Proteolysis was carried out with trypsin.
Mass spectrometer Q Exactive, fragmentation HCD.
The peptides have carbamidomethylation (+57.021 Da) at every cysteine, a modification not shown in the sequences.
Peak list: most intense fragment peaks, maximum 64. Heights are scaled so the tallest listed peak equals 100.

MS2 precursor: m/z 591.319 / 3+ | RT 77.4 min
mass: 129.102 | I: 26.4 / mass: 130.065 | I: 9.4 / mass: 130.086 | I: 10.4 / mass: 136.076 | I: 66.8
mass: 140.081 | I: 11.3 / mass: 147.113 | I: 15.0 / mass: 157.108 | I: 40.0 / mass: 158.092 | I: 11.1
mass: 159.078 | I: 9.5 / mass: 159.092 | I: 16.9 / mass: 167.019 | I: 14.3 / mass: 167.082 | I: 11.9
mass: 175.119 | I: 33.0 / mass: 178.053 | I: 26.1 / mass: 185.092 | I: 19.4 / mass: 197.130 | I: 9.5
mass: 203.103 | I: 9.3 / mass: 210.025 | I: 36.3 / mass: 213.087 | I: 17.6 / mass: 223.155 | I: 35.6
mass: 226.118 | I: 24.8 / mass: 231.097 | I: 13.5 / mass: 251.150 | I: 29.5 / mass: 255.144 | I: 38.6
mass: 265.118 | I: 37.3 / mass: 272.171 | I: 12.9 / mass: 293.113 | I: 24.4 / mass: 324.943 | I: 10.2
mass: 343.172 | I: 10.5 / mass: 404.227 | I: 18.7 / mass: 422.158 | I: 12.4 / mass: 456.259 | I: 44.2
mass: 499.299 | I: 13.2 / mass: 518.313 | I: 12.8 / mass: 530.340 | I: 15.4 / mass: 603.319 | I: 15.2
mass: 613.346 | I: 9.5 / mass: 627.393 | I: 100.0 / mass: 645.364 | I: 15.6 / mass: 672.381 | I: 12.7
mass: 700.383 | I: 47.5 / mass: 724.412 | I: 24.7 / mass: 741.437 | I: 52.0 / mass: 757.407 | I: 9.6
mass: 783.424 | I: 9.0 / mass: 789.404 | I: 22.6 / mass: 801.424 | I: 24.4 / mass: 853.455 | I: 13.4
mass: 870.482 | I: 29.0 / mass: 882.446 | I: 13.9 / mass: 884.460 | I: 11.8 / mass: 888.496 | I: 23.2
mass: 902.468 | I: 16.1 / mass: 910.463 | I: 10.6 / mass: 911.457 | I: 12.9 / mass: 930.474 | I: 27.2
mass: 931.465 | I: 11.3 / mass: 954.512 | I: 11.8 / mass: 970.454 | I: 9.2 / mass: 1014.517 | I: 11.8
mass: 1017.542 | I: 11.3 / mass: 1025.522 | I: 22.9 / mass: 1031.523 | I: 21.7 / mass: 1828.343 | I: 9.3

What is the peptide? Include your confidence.
#1 DARLPFTTENPNLRK	99%

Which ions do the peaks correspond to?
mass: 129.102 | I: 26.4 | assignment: y(1)-18 / mass: 130.065 | I: 9.4 | assignment: ? / mass: 130.086 | I: 10.4 | assignment: y(1)-17 / mass: 136.076 | I: 66.8 | assignment: ?
mass: 140.081 | I: 11.3 | assignment: ? / mass: 147.113 | I: 15.0 | assignment: y(1) / mass: 157.108 | I: 40.0 | assignment: ? / mass: 158.092 | I: 11.1 | assignment: ?
mass: 159.078 | I: 9.5 | assignment: a(2) / mass: 159.092 | I: 16.9 | assignment: ? / mass: 167.019 | I: 14.3 | assignment: ? / mass: 167.082 | I: 11.9 | assignment: ?
mass: 175.119 | I: 33.0 | assignment: ? / mass: 178.053 | I: 26.1 | assignment: ? / mass: 185.092 | I: 19.4 | assignment: ? / mass: 197.130 | I: 9.5 | assignment: ?
mass: 203.103 | I: 9.3 | assignment: ? / mass: 210.025 | I: 36.3 | assignment: ? / mass: 213.087 | I: 17.6 | assignment: ? / mass: 223.155 | I: 35.6 | assignment: ?
mass: 226.118 | I: 24.8 | assignment: ? / mass: 231.097 | I: 13.5 | assignment: ? / mass: 251.150 | I: 29.5 | assignment: ? / mass: 255.144 | I: 38.6 | assignment: ?
mass: 265.118 | I: 37.3 | assignment: ? / mass: 272.171 | I: 12.9 | assignment: ? / mass: 293.113 | I: 24.4 | assignment: ? / mass: 324.943 | I: 10.2 | assignment: ?
mass: 343.172 | I: 10.5 | assignment: b(3) / mass: 404.227 | I: 18.7 | assignment: ? / mass: 422.158 | I: 12.4 | assignment: ? / mass: 456.259 | I: 44.2 | assignment: b(4)
mass: 499.299 | I: 13.2 | assignment: ? / mass: 518.313 | I: 12.8 | assignment: ? / mass: 530.340 | I: 15.4 | assignment: y(4) / mass: 603.319 | I: 15.2 | assignment: ?
mass: 613.346 | I: 9.5 | assignment: ? / mass: 627.393 | I: 100.0 | assignment: y(5) / mass: 645.364 | I: 15.6 | assignment: ? / mass: 672.381 | I: 12.7 | assignment: a(6)
mass: 700.383 | I: 47.5 | assignment: b(6) / mass: 724.412 | I: 24.7 | assignment: y(6)-17 / mass: 741.437 | I: 52.0 | assignment: y(6) / mass: 757.407 | I: 9.6 | assignment: ?
mass: 783.424 | I: 9.0 | assignment: b(7)-18 / mass: 789.404 | I: 22.6 | assignment: ? / mass: 801.424 | I: 24.4 | assignment: b(7) / mass: 853.455 | I: 13.4 | assignment: y(7)-17
mass: 870.482 | I: 29.0 | assignment: y(7) / mass: 882.446 | I: 13.9 | assignment: ? / mass: 884.460 | I: 11.8 | assignment: b(8)-18 / mass: 888.496 | I: 23.2 | assignment: ?
mass: 902.468 | I: 16.1 | assignment: b(8) / mass: 910.463 | I: 10.6 | assignment: ? / mass: 911.457 | I: 12.9 | assignment: ? / mass: 930.474 | I: 27.2 | assignment: ?
mass: 931.465 | I: 11.3 | assignment: ? / mass: 954.512 | I: 11.8 | assignment: y(8)-17 / mass: 970.454 | I: 9.2 | assignment: ? / mass: 1014.517 | I: 11.8 | assignment: ?
mass: 1017.542 | I: 11.3 | assignment: ? / mass: 1025.522 | I: 22.9 | assignment: ? / mass: 1031.523 | I: 21.7 | assignment: b(9) / mass: 1828.343 | I: 9.3 | assignment: ?

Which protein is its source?
G domain-containing protein (LtaPh_3551800, A0A640KTU8, Leishmania tarentolae), residues 80 to 94.

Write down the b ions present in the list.
b3, b4, b6, b7, b8 and b9.

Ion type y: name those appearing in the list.
y1, y4, y5, y6 and y7.

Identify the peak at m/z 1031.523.
Ion b(9) is the peak at m/z 1031.523: the first 9 residues (DARLPFTTE), charge 1+.